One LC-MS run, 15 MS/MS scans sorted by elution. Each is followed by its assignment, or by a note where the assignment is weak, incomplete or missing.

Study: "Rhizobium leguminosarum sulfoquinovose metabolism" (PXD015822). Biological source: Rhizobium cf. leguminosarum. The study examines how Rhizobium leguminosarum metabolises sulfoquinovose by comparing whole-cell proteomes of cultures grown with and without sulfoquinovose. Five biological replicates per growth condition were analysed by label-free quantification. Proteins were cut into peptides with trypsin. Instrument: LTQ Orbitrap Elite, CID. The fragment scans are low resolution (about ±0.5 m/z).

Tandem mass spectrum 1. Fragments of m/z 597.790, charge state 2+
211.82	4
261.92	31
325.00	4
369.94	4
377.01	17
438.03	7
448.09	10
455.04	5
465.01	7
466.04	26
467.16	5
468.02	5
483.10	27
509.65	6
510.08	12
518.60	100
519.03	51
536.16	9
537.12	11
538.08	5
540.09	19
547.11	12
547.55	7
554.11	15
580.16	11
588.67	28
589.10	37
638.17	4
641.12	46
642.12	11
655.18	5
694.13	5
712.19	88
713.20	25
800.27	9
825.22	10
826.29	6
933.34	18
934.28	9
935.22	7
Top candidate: TGPNLATYN(+0.98)SR [0.99]
Peak identities:
211.82	4	?
261.92	31	y2
325.00	4	?
369.94	4	b4
377.01	17	y3
438.03	7	?
448.09	10	?
455.04	5	a5
465.01	7	b5-H2O
466.04	26	b5-NH3
467.16	5	b5-NH3 iso1
468.02	5	?
483.10	27	b5
509.65	6	y9-H2O²⁺
510.08	12	?
518.60	100	y9²⁺
519.03	51	?
536.16	9	b6-H2O
537.12	11	b6-NH3
538.08	5	b6-NH3 iso1
540.09	19	y4
547.11	12	y10²⁺
547.55	7	?
554.11	15	b6
580.16	11	?
588.67	28	?
589.10	37	parent-H2O²⁺
638.17	4	b7-NH3
641.12	46	y5
642.12	11	y5 iso1
655.18	5	b7
694.13	5	y6-H2O
712.19	88	y6
713.20	25	y6 iso1
800.27	9	b8-H2O
825.22	10	y7
826.29	6	y7 iso1
933.34	18	b9
934.28	9	b9 iso1
935.22	7	?

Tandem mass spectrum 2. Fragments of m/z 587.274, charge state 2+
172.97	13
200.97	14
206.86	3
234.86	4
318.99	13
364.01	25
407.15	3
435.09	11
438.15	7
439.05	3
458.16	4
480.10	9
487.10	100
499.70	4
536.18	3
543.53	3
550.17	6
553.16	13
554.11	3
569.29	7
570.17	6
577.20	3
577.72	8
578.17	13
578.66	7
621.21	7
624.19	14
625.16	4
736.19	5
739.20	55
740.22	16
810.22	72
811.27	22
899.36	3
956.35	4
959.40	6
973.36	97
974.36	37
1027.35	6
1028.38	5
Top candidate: SLYAN(+0.98)ADYQK [0.99]
Peak identities:
172.97	13	a2
200.97	14	b2
206.86	3	?
234.86	4	?
318.99	13	?
364.01	25	b3
407.15	3	a4
435.09	11	b4
438.15	7	y3
439.05	3	?
458.16	4	?
480.10	9	?
487.10	100	y8²⁺
499.70	4	?
536.18	3	y4-NH3
543.53	3	?
550.17	6	b5
553.16	13	y4
554.11	3	y4 iso1
569.29	7	?
570.17	6	?
577.20	3	?
577.72	8	?
578.17	13	parent-H2O²⁺
578.66	7	?
621.21	7	b6
624.19	14	y5
625.16	4	y5 iso1
736.19	5	b7
739.20	55	y6
740.22	16	y6 iso1
810.22	72	y7
811.27	22	y7 iso1
899.36	3	b8
956.35	4	y8-NH3
959.40	6	?
973.36	97	y8
974.36	37	y8 iso1
1027.35	6	b9
1028.38	5	b9 iso1

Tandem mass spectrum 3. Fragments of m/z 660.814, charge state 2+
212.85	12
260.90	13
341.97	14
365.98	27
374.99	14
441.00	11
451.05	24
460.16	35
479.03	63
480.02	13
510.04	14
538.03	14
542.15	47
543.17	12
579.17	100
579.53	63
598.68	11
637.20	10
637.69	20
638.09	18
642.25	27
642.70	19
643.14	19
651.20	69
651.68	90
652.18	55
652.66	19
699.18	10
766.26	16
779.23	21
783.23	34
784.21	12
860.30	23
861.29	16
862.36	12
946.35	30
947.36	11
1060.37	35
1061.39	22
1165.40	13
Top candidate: YPNYQITVEGH [0.99]
Peak identities:
212.85	12	y2
260.90	13	b2
341.97	14	y3
365.98	27	?
374.99	14	b3
441.00	11	y4
451.05	24	?
460.16	35	?
479.03	63	?
480.02	13	?
510.04	14	a4
538.03	14	b4
542.15	47	y5
543.17	12	y5 iso1
579.17	100	y10²⁺
579.53	63	?
598.68	11	?
637.20	10	y6-H2O
637.69	20	?
638.09	18	?
642.25	27	?
642.70	19	?
643.14	19	?
651.20	69	?
651.68	90	parent-H2O²⁺
652.18	55	?
652.66	19	?
699.18	10	?
766.26	16	y7-NH3
779.23	21	b6
783.23	34	y7
784.21	12	y7 iso1
860.30	23	?
861.29	16	?
862.36	12	?
946.35	30	y8
947.36	11	y8 iso1
1060.37	35	y9
1061.39	22	y9 iso1
1165.40	13	b10

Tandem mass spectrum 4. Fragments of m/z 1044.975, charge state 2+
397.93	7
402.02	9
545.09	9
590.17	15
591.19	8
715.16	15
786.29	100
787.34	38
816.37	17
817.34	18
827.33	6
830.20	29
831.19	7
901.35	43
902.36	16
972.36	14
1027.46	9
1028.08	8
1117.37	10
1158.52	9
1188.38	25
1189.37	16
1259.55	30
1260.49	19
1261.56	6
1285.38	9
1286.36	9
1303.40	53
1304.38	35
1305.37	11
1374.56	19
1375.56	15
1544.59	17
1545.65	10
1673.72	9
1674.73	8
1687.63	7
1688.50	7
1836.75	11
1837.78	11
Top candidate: HDYEGLDTDAAN(+0.98)GLVDNLR [0.99]
Peak identities:
397.93	7	b3-H2O
402.02	9	y3
545.09	9	b4
590.17	15	?
591.19	8	?
715.16	15	b6
786.29	100	y7
787.34	38	y7 iso1
816.37	17	?
817.34	18	?
827.33	6	?
830.20	29	b7
831.19	7	b7 iso1
901.35	43	y8
902.36	16	y8 iso1
972.36	14	y9
1027.46	9	?
1028.08	8	?
1117.37	10	b10
1158.52	9	y11
1188.38	25	b11
1189.37	16	b11 iso1
1259.55	30	y12
1260.49	19	y12 iso1
1261.56	6	?
1285.38	9	b12-H2O
1286.36	9	b12-NH3
1303.40	53	b12
1304.38	35	b12 iso1
1305.37	11	?
1374.56	19	y13
1375.56	15	y13 iso1
1544.59	17	y15
1545.65	10	y15 iso1
1673.72	9	y16
1674.73	8	y16 iso1
1687.63	7	b16
1688.50	7	b16 iso1
1836.75	11	y17
1837.78	11	y17 iso1

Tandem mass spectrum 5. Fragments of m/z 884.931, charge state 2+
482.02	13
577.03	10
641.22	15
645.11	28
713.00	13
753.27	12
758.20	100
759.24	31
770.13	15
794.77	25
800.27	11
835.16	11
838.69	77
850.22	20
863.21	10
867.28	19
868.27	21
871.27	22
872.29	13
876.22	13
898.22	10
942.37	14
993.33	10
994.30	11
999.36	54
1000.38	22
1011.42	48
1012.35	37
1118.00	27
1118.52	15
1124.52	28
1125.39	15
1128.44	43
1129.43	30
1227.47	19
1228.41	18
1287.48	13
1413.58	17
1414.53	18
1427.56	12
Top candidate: AVNAGEVEGAIIYHYY [0.99]
Peak identities:
482.02	13	y3
577.03	10	?
641.22	15	b7
645.11	28	y4
713.00	13	?
753.27	12	b8-NH3
758.20	100	y5
759.24	31	y5 iso1
770.13	15	b8
794.77	25	?
800.27	11	y14²⁺
835.16	11	?
838.69	77	?
850.22	20	?
863.21	10	?
867.28	19	?
868.27	21	?
871.27	22	y6
872.29	13	y6 iso1
876.22	13	?
898.22	10	b10
942.37	14	y7
993.33	10	b11-H2O
994.30	11	b11-NH3
999.36	54	y8
1000.38	22	y8 iso1
1011.42	48	b11
1012.35	37	b11 iso1
1118.00	27	?
1118.52	15	?
1124.52	28	b12
1125.39	15	b12 iso1
1128.44	43	y9
1129.43	30	y9 iso1
1227.47	19	y10
1228.41	18	y10 iso1
1287.48	13	b13
1413.58	17	y12
1414.53	18	y12 iso1
1427.56	12	?

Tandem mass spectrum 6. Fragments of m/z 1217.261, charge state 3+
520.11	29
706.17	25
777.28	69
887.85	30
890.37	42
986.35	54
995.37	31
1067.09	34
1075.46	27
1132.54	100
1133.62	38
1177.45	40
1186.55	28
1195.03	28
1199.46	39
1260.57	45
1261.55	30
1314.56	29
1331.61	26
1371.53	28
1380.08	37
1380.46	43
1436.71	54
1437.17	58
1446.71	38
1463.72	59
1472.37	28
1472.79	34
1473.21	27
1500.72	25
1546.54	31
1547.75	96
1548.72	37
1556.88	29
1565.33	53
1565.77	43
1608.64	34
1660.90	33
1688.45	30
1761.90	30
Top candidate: NISSGVAHVNSTFNNTMITITDAQGNAIAWSSAGAK selected as M+1 [0.90]
Peak identities:
520.11	29	y6
706.17	25	?
777.28	69	y8
887.85	30	b17²⁺
890.37	42	y9
986.35	54	?
995.37	31	b19²⁺
1067.09	34	?
1075.46	27	y11
1132.54	100	y12
1133.62	38	y12 iso1
1177.45	40	?
1186.55	28	b23-NH3²⁺ or b23-H2O²⁺
1195.03	28	b23²⁺
1199.46	39	?
1260.57	45	y13
1261.55	30	y13 iso1
1314.56	29	b13
1331.61	26	y14
1371.53	28	b27-H2O²⁺ or b27-NH3²⁺
1380.08	37	?
1380.46	43	b27²⁺
1436.71	54	?
1437.17	58	b28²⁺
1446.71	38	y15
1463.72	59	?
1472.37	28	b29²⁺
1472.79	34	?
1473.21	27	?
1500.72	25	?
1546.54	31	y30²⁺
1547.75	96	y16
1548.72	37	y16 iso1
1556.88	29	?
1565.33	53	b30²⁺
1565.77	43	?
1608.64	34	b31²⁺
1660.90	33	y17
1688.45	30	?
1761.90	30	y18

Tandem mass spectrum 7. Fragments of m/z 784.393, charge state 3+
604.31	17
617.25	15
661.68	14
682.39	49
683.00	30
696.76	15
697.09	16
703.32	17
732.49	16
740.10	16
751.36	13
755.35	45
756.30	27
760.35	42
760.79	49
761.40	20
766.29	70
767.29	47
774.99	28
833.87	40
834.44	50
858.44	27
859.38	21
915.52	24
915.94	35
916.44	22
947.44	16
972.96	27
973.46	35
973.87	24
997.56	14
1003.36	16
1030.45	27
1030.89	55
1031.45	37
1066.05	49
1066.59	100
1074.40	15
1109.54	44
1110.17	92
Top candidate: MSADDYFGVGVHLVGALNASAVR selected as M+2 [0.99]
Peak identities:
604.31	17	y12²⁺
617.25	15	y6
661.68	14	?
682.39	49	y14²⁺
683.00	30	?
696.76	15	?
697.09	16	b13²⁺
703.32	17	?
732.49	16	?
740.10	16	?
751.36	13	?
755.35	45	?
756.30	27	?
760.35	42	?
760.79	49	y16²⁺
761.40	20	?
766.29	70	?
767.29	47	?
774.99	28	b15²⁺
833.87	40	?
834.44	50	y17²⁺
858.44	27	y9
859.38	21	?
915.52	24	?
915.94	35	y18²⁺
916.44	22	?
947.44	16	?
972.96	27	?
973.46	35	y19²⁺
973.87	24	?
997.56	14	?
1003.36	16	b20²⁺
1030.45	27	?
1030.89	55	y20²⁺
1031.45	37	?
1066.05	49	y21²⁺
1066.59	100	?
1074.40	15	?
1109.54	44	y22²⁺
1110.17	92	?

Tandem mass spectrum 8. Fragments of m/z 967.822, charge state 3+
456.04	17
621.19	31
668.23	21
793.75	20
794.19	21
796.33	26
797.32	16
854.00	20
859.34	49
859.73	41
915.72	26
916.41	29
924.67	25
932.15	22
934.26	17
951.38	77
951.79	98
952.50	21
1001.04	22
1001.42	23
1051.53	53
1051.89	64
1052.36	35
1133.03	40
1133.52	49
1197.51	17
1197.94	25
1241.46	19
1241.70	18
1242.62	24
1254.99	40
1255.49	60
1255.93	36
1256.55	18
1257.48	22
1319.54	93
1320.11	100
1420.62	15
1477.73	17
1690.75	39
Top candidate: VYEDEYTVAIMDVMPQAPGHVLVVPK selected as M+1 [0.90]
Peak identities:
456.04	17	?
621.19	31	?
668.23	21	?
793.75	20	?
794.19	21	y15²⁺
796.33	26	?
797.32	16	?
854.00	20	?
859.34	49	y16²⁺
859.73	41	?
915.72	26	?
916.41	29	y17²⁺
924.67	25	?
932.15	22	?
934.26	17	?
951.38	77	?
951.79	98	y18²⁺
952.50	21	?
1001.04	22	?
1001.42	23	y19²⁺
1051.53	53	?
1051.89	64	y20²⁺
1052.36	35	?
1133.03	40	?
1133.52	49	y21²⁺
1197.51	17	?
1197.94	25	y22²⁺
1241.46	19	y12
1241.70	18	?
1242.62	24	?
1254.99	40	?
1255.49	60	y23²⁺
1255.93	36	?
1256.55	18	?
1257.48	22	?
1319.54	93	y24²⁺
1320.11	100	?
1420.62	15	?
1477.73	17	?
1690.75	39	?

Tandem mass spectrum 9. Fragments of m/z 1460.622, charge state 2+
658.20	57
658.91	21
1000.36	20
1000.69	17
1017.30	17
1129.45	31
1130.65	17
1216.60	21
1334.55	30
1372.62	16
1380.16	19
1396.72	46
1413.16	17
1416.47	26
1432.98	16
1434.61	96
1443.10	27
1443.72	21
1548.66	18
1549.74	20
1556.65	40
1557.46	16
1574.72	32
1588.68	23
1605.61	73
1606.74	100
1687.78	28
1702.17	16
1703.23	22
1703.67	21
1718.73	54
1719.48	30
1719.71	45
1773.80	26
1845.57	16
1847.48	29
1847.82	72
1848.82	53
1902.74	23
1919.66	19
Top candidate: FETYC(+57.02)N(+0.98)AWELGNAFSELNDPEEQR [0.40]; FETYC(+57.02)NAWELGNAFSELNDPEEQR selected as M+1 [0.30]; FETYC(+57.02)NAWELGN(+0.98)AFSELNDPEEQR [0.15]; something else [0.15]
Peak identities (top candidate):
658.20	57	y5
658.91	21	?
1000.36	20	y8
1000.69	17	?
1017.30	17	?
1129.45	31	y9
1130.65	17	?
1216.60	21	y10
1334.55	30	?
1372.62	16	b11
1380.16	19	?
1396.72	46	?
1413.16	17	?
1416.47	26	?
1432.98	16	?
1434.61	96	y12
1443.10	27	?
1443.72	21	?
1548.66	18	y13
1549.74	20	y13 iso1
1556.65	40	?
1557.46	16	?
1574.72	32	?
1588.68	23	y14-NH3
1605.61	73	y14
1606.74	100	?
1687.78	28	?
1702.17	16	?
1703.23	22	?
1703.67	21	?
1718.73	54	y15
1719.48	30	?
1719.71	45	?
1773.80	26	b15-H2O
1845.57	16	?
1847.48	29	?
1847.82	72	y16
1848.82	53	y16 iso1
1902.74	23	b16-H2O
1919.66	19	?

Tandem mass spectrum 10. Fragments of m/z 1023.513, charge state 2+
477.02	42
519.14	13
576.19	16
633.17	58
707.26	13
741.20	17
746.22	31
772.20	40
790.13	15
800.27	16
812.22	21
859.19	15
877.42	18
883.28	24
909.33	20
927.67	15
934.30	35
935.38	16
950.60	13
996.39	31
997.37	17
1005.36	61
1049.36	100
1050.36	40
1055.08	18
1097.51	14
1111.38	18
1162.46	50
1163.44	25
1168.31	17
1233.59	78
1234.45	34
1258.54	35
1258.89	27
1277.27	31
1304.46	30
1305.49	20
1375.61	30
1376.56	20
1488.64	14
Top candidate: APADAMLAAALN(+0.98)GGLAFADAGR selected as M+1 [0.50]; something else [0.50]
Peak identities:
477.02	42	?
519.14	13	?
576.19	16	?
633.17	58	?
707.26	13	y7
741.20	17	b8
746.22	31	?
772.20	40	?
790.13	15	?
800.27	16	?
812.22	21	b9
859.19	15	?
877.42	18	y9
883.28	24	b10
909.33	20	?
927.67	15	?
934.30	35	y10
935.38	16	y10 iso1
950.60	13	?
996.39	31	b11
997.37	17	b11 iso1
1005.36	61	?
1049.36	100	y11
1050.36	40	y11 iso1
1055.08	18	?
1097.51	14	?
1111.38	18	b12
1162.46	50	y12
1163.44	25	y12 iso1
1168.31	17	b13
1233.59	78	y13
1234.45	34	y13 iso1
1258.54	35	?
1258.89	27	?
1277.27	31	?
1304.46	30	y14
1305.49	20	y14 iso1
1375.61	30	y15
1376.56	20	y15 iso1
1488.64	14	y16

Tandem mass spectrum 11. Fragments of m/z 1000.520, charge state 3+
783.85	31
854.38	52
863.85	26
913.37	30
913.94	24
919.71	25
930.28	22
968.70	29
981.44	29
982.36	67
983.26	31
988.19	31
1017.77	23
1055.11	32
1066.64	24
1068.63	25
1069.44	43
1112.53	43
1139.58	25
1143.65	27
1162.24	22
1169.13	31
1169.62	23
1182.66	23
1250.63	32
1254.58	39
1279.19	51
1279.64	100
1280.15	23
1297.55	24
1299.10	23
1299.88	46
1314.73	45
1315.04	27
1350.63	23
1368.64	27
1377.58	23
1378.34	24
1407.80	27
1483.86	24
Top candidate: ALDAAGYDLLGLVC(+57.02)GHEGQLGIVTEATVR selected as M+1 [0.90]
Peak identities:
783.85	31	y15²⁺
854.38	52	?
863.85	26	y16²⁺
913.37	30	y17²⁺
913.94	24	?
919.71	25	?
930.28	22	?
968.70	29	?
981.44	29	?
982.36	67	?
983.26	31	?
988.19	31	?
1017.77	23	?
1055.11	32	y20²⁺
1066.64	24	?
1068.63	25	?
1069.44	43	?
1112.53	43	b22²⁺
1139.58	25	?
1143.65	27	?
1162.24	22	b23²⁺
1169.13	31	y22²⁺
1169.62	23	?
1182.66	23	?
1250.63	32	y23²⁺
1254.58	39	?
1279.19	51	?
1279.64	100	y24²⁺
1280.15	23	?
1297.55	24	?
1299.10	23	?
1299.88	46	?
1314.73	45	y25²⁺
1315.04	27	?
1350.63	23	y26²⁺
1368.64	27	?
1377.58	23	?
1378.34	24	?
1407.80	27	y27²⁺
1483.86	24	?

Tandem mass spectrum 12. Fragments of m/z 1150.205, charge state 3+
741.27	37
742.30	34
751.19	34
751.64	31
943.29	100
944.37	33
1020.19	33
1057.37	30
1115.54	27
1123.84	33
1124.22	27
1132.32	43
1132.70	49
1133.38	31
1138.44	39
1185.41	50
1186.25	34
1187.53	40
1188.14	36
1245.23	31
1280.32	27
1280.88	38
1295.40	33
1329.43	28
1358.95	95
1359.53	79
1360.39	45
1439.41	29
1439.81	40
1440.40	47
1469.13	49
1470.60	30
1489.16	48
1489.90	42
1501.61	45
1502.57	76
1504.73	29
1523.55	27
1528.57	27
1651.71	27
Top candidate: VLDKNEDNFGYNAQTSEYGDMIAMGIVDPLK selected as M+1 [0.45]; VLDKNEDNFGYN(+0.98)AQTSEYGDMIAMGIVDPLK [0.20]; VLDKNEDN(+0.98)FGYNAQTSEYGDMIAMGIVDPLK [0.10]; VLDKN(+0.98)EDNFGYNAQTSEYGDMIAMGIVDPLK [0.05]; something else [0.20]
Peak identities (top candidate):
741.27	37	y7
742.30	34	?
751.19	34	?
751.64	31	?
943.29	100	y9
944.37	33	y9 iso1
1020.19	33	y19²⁺
1057.37	30	b9-H2O
1115.54	27	b10-NH3
1123.84	33	?
1124.22	27	?
1132.32	43	b10
1132.70	49	?
1133.38	31	?
1138.44	39	?
1185.41	50	?
1186.25	34	?
1187.53	40	y11
1188.14	36	?
1245.23	31	?
1280.32	27	?
1280.88	38	?
1295.40	33	b11
1329.43	28	?
1358.95	95	?
1359.53	79	y13
1360.39	45	y13 iso1
1439.41	29	?
1439.81	40	y26²⁺
1440.40	47	?
1469.13	49	?
1470.60	30	?
1489.16	48	b27²⁺
1489.90	42	?
1501.61	45	?
1502.57	76	?
1504.73	29	y14-H2O
1523.55	27	?
1528.57	27	?
1651.71	27	y15

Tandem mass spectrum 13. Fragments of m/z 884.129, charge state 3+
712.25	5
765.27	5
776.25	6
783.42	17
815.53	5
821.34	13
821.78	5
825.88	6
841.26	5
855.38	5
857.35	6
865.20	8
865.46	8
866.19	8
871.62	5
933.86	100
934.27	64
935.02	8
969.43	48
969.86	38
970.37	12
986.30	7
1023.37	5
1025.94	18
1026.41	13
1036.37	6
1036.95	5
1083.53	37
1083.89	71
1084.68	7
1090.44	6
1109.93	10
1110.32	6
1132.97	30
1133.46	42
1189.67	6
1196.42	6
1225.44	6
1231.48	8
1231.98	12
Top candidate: VTALVDLAPDVQFVLDHC(+57.02)GVPDIR selected as M+1 [0.90]
Peak identities:
712.25	5	?
765.27	5	?
776.25	6	?
783.42	17	b8
815.53	5	?
821.34	13	?
821.78	5	?
825.88	6	?
841.26	5	?
855.38	5	?
857.35	6	?
865.20	8	?
865.46	8	?
866.19	8	?
871.62	5	?
933.86	100	y16²⁺
934.27	64	?
935.02	8	?
969.43	48	y17²⁺
969.86	38	?
970.37	12	?
986.30	7	?
1023.37	5	?
1025.94	18	y18²⁺ or b19²⁺
1026.41	13	?
1036.37	6	?
1036.95	5	?
1083.53	37	?
1083.89	71	y19²⁺
1084.68	7	?
1090.44	6	?
1109.93	10	?
1110.32	6	?
1132.97	30	?
1133.46	42	y20²⁺
1189.67	6	y21²⁺
1196.42	6	?
1225.44	6	?
1231.48	8	?
1231.98	12	?

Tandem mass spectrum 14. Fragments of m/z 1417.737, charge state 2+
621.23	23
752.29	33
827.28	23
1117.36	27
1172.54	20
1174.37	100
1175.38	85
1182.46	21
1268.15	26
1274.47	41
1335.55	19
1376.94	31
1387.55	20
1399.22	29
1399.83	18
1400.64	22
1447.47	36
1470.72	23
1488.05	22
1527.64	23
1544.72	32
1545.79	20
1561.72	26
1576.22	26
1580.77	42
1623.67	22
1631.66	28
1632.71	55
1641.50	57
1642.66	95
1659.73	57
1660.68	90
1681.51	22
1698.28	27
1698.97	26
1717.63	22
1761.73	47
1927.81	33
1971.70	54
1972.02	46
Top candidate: AYGSVTIGNPLESGTLVGPLIDGQ(+0.98)AFEK [0.60]; AYGSVTIGNPLESGTLVGPLIDGQAFEK selected as M+1 [0.20]; something else [0.20]
Deamidation and a 13C precursor both add about 1 Da.
Peak identities (top candidate):
621.23	23	?
752.29	33	?
827.28	23	?
1117.36	27	?
1172.54	20	?
1174.37	100	?
1175.38	85	?
1182.46	21	?
1268.15	26	?
1274.47	41	y12
1335.55	19	?
1376.94	31	?
1387.55	20	y13
1399.22	29	?
1399.83	18	?
1400.64	22	?
1447.47	36	b15
1470.72	23	y14-H2O
1488.05	22	?
1527.64	23	y15-H2O
1544.72	32	?
1545.79	20	?
1561.72	26	?
1576.22	26	?
1580.77	42	?
1623.67	22	?
1631.66	28	a17
1632.71	55	y16
1641.50	57	?
1642.66	95	b17-NH3
1659.73	57	b17
1660.68	90	?
1681.51	22	?
1698.28	27	?
1698.97	26	?
1717.63	22	?
1761.73	47	y17
1927.81	33	?
1971.70	54	y19
1972.02	46	?

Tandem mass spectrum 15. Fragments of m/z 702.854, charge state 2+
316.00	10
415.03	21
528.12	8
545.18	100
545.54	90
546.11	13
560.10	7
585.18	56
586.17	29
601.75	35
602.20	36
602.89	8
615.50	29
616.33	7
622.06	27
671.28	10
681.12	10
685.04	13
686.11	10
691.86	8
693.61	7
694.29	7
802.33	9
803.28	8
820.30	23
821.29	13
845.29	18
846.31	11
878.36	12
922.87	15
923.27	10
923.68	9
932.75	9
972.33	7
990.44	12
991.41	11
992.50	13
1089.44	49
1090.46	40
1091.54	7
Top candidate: SDLPFFLGLMQH [0.99]
Peak identities:
316.00	10	b3
415.03	21	y3
528.12	8	y4
545.18	100	y9²⁺
545.54	90	?
546.11	13	?
560.10	7	b5
585.18	56	y5
586.17	29	?
601.75	35	?
602.20	36	y10²⁺
602.89	8	?
615.50	29	?
616.33	7	?
622.06	27	?
671.28	10	?
681.12	10	?
685.04	13	?
686.11	10	?
691.86	8	?
693.61	7	parent-H2O²⁺
694.29	7	?
802.33	9	b7-H2O
803.28	8	?
820.30	23	b7
821.29	13	b7 iso1
845.29	18	y7
846.31	11	y7 iso1
878.36	12	?
922.87	15	?
923.27	10	?
923.68	9	?
932.75	9	?
972.33	7	b9-H2O
990.44	12	b9
991.41	11	?
992.50	13	y8
1089.44	49	y9
1090.46	40	y9 iso1
1091.54	7	?